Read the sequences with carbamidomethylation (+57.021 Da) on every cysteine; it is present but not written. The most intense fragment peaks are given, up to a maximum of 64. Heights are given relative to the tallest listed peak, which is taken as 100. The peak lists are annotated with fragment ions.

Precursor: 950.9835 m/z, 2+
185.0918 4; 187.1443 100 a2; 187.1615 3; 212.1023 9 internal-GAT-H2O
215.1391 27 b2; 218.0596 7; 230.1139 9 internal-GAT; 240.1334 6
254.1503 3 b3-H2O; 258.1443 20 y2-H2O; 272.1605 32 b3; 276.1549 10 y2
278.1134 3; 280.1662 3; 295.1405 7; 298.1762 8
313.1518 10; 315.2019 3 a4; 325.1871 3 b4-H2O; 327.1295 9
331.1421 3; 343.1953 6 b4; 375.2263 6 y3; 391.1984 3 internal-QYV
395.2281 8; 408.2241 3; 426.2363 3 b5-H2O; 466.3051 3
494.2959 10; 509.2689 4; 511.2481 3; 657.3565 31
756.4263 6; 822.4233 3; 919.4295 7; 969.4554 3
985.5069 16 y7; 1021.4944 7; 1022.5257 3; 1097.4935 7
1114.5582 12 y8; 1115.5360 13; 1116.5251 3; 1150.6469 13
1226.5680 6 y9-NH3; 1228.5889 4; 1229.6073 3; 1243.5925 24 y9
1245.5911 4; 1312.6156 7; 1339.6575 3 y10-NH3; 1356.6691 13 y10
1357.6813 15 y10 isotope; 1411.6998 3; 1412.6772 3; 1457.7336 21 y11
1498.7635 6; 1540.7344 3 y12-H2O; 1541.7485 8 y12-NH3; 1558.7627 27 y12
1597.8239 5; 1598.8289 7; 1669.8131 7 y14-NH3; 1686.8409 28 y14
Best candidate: TIGATTLEEYRQYVEK (99%)
Mods: none | Calculated mass: 1899.9578 Da | Precursor error: -2.8 ppm | Bonds covered: 10 of 15 | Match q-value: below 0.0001 | Protein's organism: Leishmania mexicana | Neutral mass: 1899.952 Da

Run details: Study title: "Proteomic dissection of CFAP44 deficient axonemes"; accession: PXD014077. Derived from Leishmania mexicana MHOM/GT/2001/U1103. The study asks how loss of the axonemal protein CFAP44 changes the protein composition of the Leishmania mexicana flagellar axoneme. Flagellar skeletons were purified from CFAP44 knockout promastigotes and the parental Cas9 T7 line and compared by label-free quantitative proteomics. Sample details: strain: MHOM/GT/2001/U1103 Cas9 T7; material: flagellar skeletons (axonemes) of promastigotes; genotype: parental (Cas9 T7); extract: detergent- and salt-insoluble flagellar skeleton fraction. Cleaved with trypsin. Instrument and fragmentation method: Q Exactive, HCD.